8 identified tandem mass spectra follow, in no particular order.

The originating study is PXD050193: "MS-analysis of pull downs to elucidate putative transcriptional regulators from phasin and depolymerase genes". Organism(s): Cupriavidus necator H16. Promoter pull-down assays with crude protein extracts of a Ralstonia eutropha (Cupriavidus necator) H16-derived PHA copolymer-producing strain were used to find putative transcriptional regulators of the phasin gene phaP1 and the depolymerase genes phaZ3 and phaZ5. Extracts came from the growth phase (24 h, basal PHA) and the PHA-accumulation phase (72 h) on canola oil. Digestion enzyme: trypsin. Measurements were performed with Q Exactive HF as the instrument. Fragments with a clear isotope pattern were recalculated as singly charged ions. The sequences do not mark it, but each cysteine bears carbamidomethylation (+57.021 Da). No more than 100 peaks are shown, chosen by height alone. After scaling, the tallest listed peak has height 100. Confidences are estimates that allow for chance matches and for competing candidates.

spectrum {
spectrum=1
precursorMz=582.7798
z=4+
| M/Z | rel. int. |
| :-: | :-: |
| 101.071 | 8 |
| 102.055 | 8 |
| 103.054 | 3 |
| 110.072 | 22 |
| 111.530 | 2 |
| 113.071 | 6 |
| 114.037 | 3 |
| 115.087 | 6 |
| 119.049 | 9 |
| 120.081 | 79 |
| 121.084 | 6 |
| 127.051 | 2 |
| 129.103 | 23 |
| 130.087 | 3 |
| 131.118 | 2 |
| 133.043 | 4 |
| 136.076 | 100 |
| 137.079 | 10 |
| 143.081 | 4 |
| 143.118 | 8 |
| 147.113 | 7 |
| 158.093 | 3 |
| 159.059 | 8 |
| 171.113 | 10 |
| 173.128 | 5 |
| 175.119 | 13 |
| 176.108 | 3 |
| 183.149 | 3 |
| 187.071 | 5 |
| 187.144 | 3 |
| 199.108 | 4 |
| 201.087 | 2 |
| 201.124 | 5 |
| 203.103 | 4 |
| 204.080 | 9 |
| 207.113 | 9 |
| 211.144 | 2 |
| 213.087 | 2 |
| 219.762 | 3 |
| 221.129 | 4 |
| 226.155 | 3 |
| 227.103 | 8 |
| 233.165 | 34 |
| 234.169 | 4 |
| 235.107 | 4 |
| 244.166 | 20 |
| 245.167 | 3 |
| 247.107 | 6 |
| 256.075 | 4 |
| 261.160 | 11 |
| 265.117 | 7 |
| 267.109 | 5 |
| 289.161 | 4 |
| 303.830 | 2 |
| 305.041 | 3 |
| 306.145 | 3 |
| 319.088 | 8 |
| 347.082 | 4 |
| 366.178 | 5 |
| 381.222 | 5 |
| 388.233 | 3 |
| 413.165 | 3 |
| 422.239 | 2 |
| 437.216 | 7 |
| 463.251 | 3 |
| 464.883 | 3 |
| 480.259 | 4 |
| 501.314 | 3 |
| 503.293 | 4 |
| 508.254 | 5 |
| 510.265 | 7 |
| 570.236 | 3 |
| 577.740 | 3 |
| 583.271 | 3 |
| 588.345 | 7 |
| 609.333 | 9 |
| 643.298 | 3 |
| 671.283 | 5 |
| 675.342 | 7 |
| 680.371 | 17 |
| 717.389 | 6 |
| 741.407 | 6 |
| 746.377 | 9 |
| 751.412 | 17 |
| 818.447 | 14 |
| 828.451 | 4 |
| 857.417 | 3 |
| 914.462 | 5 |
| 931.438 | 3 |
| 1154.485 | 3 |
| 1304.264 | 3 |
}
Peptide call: LFTEGM(ox)HVPEGEAYAAVEHPK, probability 99%
Modifications: oxidation on M6
Chemical formula: C104H154N26O33S
Peak labels:
136.076 imm. Y
120.081 imm. F
233.165 a2
129.103 y1-H2O
110.072 imm. H
244.166 y2
751.412 y7
680.371 y6
261.160 b2
137.079 imm. Y isotope
171.113 int(AV)
207.113 int(AY-CO)
609.333 y5
143.118 int(AV-CO)
227.103 int(PE)
102.055 imm. E
147.113 y1
437.216 int(AVEH)
510.265 y4
121.084 imm. F isotope
115.087 int(AA-CO)
366.178 int(VEH)
914.462 y8
267.109 int(EH)
187.071 int(EG)
381.222 y3
199.108 int(PE-CO)
235.107 int(AY)
234.169 a2 isotope
143.081 int(AA)
245.167 y2 isotope
226.155 y2-H2O
413.165 int(PEGE)
306.145 int(AYA)
130.087 y1-NH3
931.438 b8
201.087 int(EA)

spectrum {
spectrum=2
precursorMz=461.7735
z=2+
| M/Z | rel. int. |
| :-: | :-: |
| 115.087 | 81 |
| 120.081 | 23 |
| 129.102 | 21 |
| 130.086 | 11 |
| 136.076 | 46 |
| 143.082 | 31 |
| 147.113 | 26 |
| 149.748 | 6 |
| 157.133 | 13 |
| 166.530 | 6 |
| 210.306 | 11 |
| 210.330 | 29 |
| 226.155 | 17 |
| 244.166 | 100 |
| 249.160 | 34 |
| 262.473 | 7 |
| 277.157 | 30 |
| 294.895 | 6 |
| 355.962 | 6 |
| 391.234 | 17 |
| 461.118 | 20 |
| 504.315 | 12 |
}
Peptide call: AALYLFPK, probability 99%
Modifications: none
Chemical formula: C47H71N9O10
Peak labels:
244.166 y2
115.087 a2
136.076 imm. Y
249.160 int(LY-CO)
143.082 b2
277.157 int(LY)
147.113 y1
120.081 imm. F
129.102 y1-H2O
391.234 y3
226.155 y2-H2O
504.315 y4
130.086 y1-NH3

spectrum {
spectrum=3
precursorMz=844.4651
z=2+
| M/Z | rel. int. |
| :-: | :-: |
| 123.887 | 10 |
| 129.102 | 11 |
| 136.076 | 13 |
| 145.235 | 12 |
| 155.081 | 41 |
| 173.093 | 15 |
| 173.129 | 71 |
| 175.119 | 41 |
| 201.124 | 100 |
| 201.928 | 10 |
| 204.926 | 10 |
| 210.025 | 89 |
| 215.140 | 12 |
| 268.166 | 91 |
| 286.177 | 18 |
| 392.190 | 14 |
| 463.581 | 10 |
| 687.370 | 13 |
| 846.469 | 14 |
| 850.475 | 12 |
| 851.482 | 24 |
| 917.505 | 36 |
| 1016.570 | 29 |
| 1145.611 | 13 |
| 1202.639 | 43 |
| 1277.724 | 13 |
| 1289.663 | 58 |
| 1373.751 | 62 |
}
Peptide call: ATLLSGEVATIEGSALR, probability 99%
Modifications: none
Chemical formula: C72H126N20O26
Peak labels:
201.124 int(LS)
268.166 b3-H2O
173.129 int(LS-CO)
1289.663 y13
1202.639 y12
175.119 y1
155.081 b2-H2O
917.505 y9
1016.570 y10
286.177 b3
173.093 b2
846.469 y8
1145.611 y11
215.140 int(TL)

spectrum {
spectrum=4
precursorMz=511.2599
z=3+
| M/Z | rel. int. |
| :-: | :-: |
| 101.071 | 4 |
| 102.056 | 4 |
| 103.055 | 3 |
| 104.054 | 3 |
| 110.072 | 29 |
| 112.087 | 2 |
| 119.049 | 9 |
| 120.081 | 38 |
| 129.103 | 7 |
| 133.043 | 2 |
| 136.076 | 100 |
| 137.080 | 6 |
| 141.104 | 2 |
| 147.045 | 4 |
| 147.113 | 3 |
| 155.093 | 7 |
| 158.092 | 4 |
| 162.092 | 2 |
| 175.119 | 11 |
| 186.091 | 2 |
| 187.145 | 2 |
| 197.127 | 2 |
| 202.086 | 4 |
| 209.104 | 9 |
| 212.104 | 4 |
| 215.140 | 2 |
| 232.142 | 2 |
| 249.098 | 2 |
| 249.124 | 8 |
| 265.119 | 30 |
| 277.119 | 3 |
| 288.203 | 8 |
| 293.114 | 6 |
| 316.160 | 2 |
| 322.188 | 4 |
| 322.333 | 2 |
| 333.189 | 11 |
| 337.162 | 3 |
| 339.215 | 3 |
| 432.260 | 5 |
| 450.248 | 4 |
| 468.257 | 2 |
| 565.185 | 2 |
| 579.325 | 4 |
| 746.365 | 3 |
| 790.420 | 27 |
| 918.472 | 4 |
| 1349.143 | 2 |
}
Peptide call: YELAHQPNFVTGR, probability 99%
Modifications: none
Chemical formula: C69H102N20O20
Peak labels:
136.076 imm. Y
120.081 imm. F
265.119 a2
110.072 imm. H
790.420 y7
333.189 y3
175.119 y1
209.104 int(AH)
293.114 b2
137.080 imm. Y isotope
432.260 y4
322.188 int(LAH)
102.056 imm. E
158.092 y1-NH3
918.472 y8
101.071 imm. Q
579.325 y5
212.104 int(PN)
450.248 int(LAHQ)
337.162 int(AHQ)
232.142 y2
316.160 y3-NH3
112.087 imm. R-NH3

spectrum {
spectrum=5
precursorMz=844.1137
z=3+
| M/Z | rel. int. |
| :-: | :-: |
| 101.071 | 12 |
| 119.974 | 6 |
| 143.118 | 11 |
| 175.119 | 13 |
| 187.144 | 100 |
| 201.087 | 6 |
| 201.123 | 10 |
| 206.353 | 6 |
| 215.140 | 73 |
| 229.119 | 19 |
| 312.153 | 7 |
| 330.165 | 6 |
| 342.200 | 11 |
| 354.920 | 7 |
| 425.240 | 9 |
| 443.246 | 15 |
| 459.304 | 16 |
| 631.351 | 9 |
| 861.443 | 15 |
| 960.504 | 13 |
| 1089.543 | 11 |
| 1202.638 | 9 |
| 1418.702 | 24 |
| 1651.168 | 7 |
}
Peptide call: TLIDLVAESGISELEVTEGDGKVR, probability 90%
Modifications: none
Chemical formula: C108H184N28O41
Peak labels:
187.144 a2
215.140 b2
1418.702 y13
229.119 int(ID)
459.304 y4
443.246 b4
861.443 y8
960.504 y9
175.119 y1
1089.543 y10
342.200 int(LID)
201.123 int(IS)
1202.638 y11
425.240 b4-H2O
631.351 y6
312.153 int(ISE-H2O)
330.165 int(ISE)
201.087 int(AE)

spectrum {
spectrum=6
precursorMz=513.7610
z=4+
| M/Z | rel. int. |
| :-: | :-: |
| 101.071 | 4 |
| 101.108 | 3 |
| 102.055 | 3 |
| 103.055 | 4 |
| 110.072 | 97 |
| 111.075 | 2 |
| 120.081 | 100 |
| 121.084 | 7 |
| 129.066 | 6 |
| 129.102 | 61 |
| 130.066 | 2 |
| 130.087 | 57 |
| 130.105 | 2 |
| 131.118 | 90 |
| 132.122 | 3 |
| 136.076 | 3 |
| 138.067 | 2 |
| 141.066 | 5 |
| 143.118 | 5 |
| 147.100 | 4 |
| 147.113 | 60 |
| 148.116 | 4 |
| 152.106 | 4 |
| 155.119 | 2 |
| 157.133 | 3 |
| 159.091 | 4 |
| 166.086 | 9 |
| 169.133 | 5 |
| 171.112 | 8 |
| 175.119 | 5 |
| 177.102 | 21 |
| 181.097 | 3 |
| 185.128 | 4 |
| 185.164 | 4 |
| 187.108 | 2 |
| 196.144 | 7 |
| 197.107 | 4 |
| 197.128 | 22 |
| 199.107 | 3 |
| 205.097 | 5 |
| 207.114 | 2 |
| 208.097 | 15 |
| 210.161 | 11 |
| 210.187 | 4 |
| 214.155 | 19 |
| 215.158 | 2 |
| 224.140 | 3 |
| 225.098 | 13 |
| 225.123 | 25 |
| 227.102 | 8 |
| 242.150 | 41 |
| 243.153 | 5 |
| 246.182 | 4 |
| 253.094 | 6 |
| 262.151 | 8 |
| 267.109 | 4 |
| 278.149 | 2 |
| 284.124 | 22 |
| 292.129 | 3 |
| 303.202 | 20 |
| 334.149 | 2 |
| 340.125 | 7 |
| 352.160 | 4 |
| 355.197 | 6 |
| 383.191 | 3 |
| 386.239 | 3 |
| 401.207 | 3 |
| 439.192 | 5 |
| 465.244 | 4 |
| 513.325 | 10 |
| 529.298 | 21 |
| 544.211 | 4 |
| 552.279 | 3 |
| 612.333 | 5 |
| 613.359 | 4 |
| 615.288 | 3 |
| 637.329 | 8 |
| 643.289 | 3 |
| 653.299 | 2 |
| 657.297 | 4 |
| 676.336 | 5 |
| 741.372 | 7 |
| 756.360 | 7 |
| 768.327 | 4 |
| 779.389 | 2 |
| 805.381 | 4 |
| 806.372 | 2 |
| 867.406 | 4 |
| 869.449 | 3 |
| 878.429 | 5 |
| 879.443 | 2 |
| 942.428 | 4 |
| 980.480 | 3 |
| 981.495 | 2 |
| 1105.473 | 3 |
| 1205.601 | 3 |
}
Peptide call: LQLGFSHDVIHEM(ox)PEGVK, probability 90%
Modifications: oxidation on M13
Chemical formula: C91H142N24O28S
Peak labels:
120.081 imm. F
110.072 imm. H
129.102 y1-H2O
147.113 y1
130.087 y1-NH3
242.150 b2
225.123 b2-NH3
284.124 int(PEG)
529.298 y5
177.102 int(GF-CO)
303.202 y3
214.155 a2
225.098 int(SH)
227.102 int(PE)
171.112 int(LG)
340.125 int(SHD)
121.084 imm. F isotope
253.094 int(HD)
612.333 y6-CH4SO
205.097 int(GF)
143.118 int(LG-CO)
676.336 y6
243.153 b2 isotope
439.192 int(SHDV)
465.244 int(HDVI)
101.071 imm. Q
246.182 y2
942.428 y8
805.381 y7
267.109 int(HE)
152.106 y3^2+
352.160 int(HDV)
148.116 y1 isotope
383.191 int(PEGV)
199.107 int(PE-CO)
224.140 b2-H2O
102.055 imm. E
980.480 b9-NH3
101.108 imm. K
292.129 int(GFS)
215.158 a2 isotope
111.075 imm. H isotope
130.105 y1-H2O isotope

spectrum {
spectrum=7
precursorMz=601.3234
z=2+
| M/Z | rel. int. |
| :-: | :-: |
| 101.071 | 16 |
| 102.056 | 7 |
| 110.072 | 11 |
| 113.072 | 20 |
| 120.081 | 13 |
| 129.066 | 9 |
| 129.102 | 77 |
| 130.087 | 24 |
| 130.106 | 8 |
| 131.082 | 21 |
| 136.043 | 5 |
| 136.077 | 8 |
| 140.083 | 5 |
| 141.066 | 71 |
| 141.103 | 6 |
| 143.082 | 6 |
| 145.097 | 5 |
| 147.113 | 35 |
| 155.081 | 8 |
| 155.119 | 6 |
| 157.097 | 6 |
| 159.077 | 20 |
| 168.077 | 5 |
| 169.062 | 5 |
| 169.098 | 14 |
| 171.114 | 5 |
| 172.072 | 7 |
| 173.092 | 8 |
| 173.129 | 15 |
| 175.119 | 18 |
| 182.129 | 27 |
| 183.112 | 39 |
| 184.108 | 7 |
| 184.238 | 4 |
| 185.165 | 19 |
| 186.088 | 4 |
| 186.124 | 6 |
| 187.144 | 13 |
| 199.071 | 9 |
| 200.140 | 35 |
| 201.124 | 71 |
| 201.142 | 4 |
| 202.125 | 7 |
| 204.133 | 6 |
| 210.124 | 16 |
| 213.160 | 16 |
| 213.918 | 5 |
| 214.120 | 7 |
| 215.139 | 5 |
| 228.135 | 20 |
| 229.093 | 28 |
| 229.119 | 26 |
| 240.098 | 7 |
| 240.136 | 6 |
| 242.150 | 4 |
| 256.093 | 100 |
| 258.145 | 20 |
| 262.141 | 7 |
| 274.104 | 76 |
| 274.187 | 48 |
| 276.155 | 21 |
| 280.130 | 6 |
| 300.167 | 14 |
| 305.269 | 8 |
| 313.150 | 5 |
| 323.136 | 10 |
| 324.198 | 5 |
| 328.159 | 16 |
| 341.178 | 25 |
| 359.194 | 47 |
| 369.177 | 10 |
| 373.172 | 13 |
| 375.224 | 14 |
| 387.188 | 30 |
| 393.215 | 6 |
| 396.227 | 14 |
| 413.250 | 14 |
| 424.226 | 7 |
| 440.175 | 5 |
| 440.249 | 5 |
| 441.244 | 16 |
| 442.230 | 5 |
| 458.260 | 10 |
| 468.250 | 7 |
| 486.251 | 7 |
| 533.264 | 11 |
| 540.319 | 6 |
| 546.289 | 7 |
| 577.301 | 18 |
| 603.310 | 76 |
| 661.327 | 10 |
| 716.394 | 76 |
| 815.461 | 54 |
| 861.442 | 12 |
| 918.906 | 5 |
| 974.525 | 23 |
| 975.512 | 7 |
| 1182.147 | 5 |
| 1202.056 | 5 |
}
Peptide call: GTDIVLGGNVEK, probability 99%
Modifications: none
Chemical formula: C51H88N14O19
Peak labels:
256.093 b3-H2O
129.102 y1-H2O
274.104 b3
603.310 y6
716.394 y7
141.066 b2-H2O
815.461 y8
359.194 a4
147.113 y1
387.188 b4
229.093 int(GGN)
130.087 y1-NH3
276.155 y2
131.082 a2
258.145 y2-H2O
228.135 int(LGG)
159.077 b2
375.224 y3
369.177 b4-H2O
458.260 a5
130.106 y1-H2O isotope
546.289 y5
102.056 imm. E
468.250 b5-H2O
486.251 b5

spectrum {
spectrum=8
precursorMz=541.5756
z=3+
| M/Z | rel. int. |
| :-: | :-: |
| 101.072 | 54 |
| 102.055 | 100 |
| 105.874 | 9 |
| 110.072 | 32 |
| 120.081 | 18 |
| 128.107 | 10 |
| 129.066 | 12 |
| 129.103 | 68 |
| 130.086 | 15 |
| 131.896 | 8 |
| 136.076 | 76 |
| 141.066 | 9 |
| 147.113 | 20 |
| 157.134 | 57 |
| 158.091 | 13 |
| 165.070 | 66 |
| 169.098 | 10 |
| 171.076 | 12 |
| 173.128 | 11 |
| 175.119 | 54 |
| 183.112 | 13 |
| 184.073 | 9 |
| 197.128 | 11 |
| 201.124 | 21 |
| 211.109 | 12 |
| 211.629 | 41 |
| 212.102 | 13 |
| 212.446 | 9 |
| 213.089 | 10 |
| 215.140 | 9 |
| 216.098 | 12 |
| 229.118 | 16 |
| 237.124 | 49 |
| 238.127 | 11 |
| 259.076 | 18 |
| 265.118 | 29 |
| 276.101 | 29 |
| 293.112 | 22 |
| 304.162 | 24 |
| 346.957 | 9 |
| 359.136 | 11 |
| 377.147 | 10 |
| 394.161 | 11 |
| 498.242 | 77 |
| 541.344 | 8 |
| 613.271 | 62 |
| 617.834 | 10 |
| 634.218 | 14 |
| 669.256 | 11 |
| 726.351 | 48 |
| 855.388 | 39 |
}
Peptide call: M(ox)QTYEVELDGHER, probability 99%
Modifications: oxidation on M1
Chemical formula: C67H103N19O26S
Peak labels:
102.055 imm. E
498.242 y4
136.076 imm. Y
613.271 y5
175.119 y1
101.072 imm. Q
726.351 y6
855.388 y7
110.072 imm. H
276.101 b2
304.162 y2
259.076 b2-NH3
212.102 b2-CH4SO
158.091 y1-NH3
669.256 b5
394.161 int(TYE)
359.136 b3-H2O
377.147 b3